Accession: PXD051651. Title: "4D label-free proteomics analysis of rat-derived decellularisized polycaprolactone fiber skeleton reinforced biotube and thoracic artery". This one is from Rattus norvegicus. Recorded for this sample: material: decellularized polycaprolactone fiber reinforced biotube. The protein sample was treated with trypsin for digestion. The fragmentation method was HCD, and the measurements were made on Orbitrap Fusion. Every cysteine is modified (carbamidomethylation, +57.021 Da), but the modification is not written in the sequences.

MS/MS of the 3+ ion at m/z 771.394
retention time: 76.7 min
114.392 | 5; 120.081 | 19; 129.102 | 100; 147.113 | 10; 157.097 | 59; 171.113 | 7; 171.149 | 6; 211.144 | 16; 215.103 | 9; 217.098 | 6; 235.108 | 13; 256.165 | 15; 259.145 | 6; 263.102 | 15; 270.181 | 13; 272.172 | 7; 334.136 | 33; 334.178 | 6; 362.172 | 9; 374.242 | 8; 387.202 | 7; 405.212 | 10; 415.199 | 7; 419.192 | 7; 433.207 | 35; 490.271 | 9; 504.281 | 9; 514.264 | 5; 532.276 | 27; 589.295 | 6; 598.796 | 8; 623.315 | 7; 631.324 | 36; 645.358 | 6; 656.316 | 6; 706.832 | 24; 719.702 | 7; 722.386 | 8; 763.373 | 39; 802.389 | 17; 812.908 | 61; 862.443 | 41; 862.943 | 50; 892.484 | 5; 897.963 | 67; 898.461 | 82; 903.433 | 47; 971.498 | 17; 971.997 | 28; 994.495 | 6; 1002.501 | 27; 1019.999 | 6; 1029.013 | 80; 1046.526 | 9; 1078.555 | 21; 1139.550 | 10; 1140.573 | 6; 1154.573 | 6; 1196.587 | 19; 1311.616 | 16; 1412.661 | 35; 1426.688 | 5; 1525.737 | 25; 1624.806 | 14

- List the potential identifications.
  GVVN[Deamidated]FAVVITDGHVTGNPCGGIK
How sure: very high, 98%

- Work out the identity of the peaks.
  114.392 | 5 n/a; 120.081 | 19 immonium F; 129.102 | 100 a_2; 147.113 | 10 y_1; 157.097 | 59 b_2; 171.113 | 7 AV internal; 171.149 | 6 n/a; 211.144 | 16 n/a; 215.103 | 9 VN[Deamidated] internal; 217.098 | 6 n/a; 235.108 | 13 N[Deamidated]F-CO internal; 256.165 | 15 b_3; 259.145 | 6 n/a; 263.102 | 15 N[Deamidated]F internal; 270.181 | 13 AVV internal; 272.172 | 7 n/a; 334.136 | 33 n/a; 334.178 | 6 n/a; 362.172 | 9 VN[Deamidated]F internal; 374.242 | 8 y_4; 387.202 | 7 n/a; 405.212 | 10 n/a; 415.199 | 7 n/a; 419.192 | 7 n/a; 433.207 | 35 VN[Deamidated]FA internal; 490.271 | 9 n/a; 504.281 | 9 n/a; 514.264 | 5 n/a; 532.276 | 27 n/a; 589.295 | 6 b_6; 598.796 | 8 y_12²⁺; 623.315 | 7 n/a; 631.324 | 36 y_6; 645.358 | 6 n/a; 656.316 | 6 y_13²⁺; 706.832 | 24 y_14²⁺; 719.702 | 7 n/a; 722.386 | 8 n/a; 763.373 | 39 y_15²⁺; 802.389 | 17 y_8; 812.908 | 61 y_16²⁺; 862.443 | 41 y_17²⁺; 862.943 | 50 y_17²⁺ M+1; 892.484 | 5 n/a; 897.963 | 67 y_18²⁺; 898.461 | 82 y_18²⁺ M+1; 903.433 | 47 y_9; 971.498 | 17 y_19²⁺; 971.997 | 28 y_19²⁺ M+1; 994.495 | 6 n/a; 1002.501 | 27 y_10; 1019.999 | 6 y_20-H2O²⁺; 1029.013 | 80 y_20²⁺; 1046.526 | 9 n/a; 1078.555 | 21 y_21²⁺; 1139.550 | 10 y_11; 1140.573 | 6 n/a; 1154.573 | 6 n/a; 1196.587 | 19 y_12; 1311.616 | 16 y_13; 1412.661 | 35 y_14; 1426.688 | 5 n/a; 1525.737 | 25 y_15; 1624.806 | 14 y_16

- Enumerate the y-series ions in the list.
  y1, y4, y6, y8, y9, y10, y11, y12, y13, y14, y15, y16, y17, y18, y19, y20 and y21.

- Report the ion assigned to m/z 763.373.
  Ion: y_15²⁺. m/z: 763.373. Corresponds to the last 15 residues (ITDGHVTGNPCGGIK), charge 2+.

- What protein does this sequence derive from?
  Collagen alpha-2(VI) chain (Col6a2, A6JKC0), residues 160 to 182.

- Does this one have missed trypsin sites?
  The peptide contains none.